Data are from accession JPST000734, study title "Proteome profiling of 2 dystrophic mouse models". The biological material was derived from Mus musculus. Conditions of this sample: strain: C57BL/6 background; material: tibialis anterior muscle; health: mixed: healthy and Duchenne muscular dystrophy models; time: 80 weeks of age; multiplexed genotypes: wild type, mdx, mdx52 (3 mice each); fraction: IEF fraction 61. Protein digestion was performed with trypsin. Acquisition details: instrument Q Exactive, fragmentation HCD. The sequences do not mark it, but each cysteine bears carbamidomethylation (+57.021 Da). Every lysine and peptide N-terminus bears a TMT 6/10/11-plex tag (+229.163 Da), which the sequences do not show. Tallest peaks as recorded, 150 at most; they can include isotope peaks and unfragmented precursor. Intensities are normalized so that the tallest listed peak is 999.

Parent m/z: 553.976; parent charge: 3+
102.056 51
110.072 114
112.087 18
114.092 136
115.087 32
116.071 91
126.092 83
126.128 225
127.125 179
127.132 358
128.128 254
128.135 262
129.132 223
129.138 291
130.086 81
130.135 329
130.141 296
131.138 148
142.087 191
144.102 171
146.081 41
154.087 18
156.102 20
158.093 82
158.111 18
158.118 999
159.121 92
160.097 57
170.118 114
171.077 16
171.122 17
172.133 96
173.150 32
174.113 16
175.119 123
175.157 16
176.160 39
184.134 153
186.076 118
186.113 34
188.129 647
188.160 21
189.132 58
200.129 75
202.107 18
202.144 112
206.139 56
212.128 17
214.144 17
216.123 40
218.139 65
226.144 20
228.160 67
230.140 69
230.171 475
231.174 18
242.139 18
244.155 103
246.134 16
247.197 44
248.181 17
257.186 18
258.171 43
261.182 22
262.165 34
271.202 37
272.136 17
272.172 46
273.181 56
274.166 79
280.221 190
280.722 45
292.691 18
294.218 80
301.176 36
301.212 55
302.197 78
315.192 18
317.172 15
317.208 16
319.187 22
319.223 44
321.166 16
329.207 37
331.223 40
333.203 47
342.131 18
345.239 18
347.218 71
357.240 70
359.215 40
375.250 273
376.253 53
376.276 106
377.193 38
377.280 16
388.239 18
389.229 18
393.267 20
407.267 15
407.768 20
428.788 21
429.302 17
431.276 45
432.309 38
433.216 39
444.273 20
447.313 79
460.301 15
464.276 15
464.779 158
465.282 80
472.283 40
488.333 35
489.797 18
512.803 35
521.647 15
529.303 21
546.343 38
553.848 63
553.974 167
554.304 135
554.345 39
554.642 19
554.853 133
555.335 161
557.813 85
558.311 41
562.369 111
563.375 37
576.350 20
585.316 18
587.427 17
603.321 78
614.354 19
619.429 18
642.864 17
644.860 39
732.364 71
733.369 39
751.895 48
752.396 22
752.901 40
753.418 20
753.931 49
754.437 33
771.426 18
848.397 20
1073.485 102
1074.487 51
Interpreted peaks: 175.119 y1 +R | 433.216 y5 | 603.321 y7 +GI | 732.364 y8 +E | 1073.485 y11 +PED | 587.427 b1 +K | 294.218 b1++ | 407.267 b3++ +PE | 464.779 b4++ +D | 529.303 b5++ +E | 557.813 b6++ +G | 614.354 b7++ +I | 642.864 b8++ +G | 158.093 y1-NH3 | 272.136 y3-NH3 | 585.316 y7-H2O | 553.974 p+++ | 102.056 imm(E) | 112.087 imm(R-NH3) | 230.171 tag ion | 126.128 reporter ion | 127.125 reporter ion | 127.132 reporter ion | 128.128 reporter ion | 128.135 reporter ion | 129.132 reporter ion | 129.138 reporter ion | 130.135 reporter ion | 130.141 reporter ion | 131.138 reporter ion | 231.174 tag ion isotope | 465.282 b4++ isotope | 554.304 p+++ isotope | 554.642 p+++ 2nd isotope | 558.311 b6++ isotope | 733.369 y8 isotope | 1074.487 y11 isotope
Peptide matches:
1) KPEDEGIGSGGR, probability 90%
PTMs: only the fixed ones | Molecular formula: C64[13C]8H120N18[15N]2O24 | Monoisotopic mass: 1658.8993 Da | Bonds covered: 8 of 11 | Organism: Mus musculus | Measured neutral mass: 1658.906 Da | Order not fixed by the main ion series: P2-E3, S9-G11